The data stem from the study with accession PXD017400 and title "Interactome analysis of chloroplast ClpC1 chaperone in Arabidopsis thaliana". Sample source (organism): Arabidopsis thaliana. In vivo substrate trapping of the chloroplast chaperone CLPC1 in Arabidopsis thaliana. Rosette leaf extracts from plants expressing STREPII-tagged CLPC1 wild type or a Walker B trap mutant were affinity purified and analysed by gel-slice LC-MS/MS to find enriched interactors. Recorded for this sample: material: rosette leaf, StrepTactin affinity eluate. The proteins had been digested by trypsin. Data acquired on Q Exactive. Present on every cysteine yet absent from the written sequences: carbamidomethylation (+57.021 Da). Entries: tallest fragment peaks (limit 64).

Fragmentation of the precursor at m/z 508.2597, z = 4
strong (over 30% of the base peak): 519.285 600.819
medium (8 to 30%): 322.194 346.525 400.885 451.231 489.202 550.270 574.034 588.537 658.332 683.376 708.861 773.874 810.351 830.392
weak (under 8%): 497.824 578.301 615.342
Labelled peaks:
* 346.525 = y8^3
* 400.885 = y9^3
* 451.231 = y3
* 519.285 = y8^2
* 600.819 = y9^2
* 658.332 = y10^2
* 708.861 = y11^2
* 830.392 = b7
Assignment: KDLEQTDYPVRHPEFR (probable)
Elemental formula: C90H136N26O28
Calculated monoisotopic mass: 2029.0017 Da
Share of listed intensity explained: 67%
Bonds covered: 5 of 15
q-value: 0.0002
Measured neutral mass: 2029.010 Da
Order not fixed by the main ion series: K1-Q5, P9-P13, E14-R16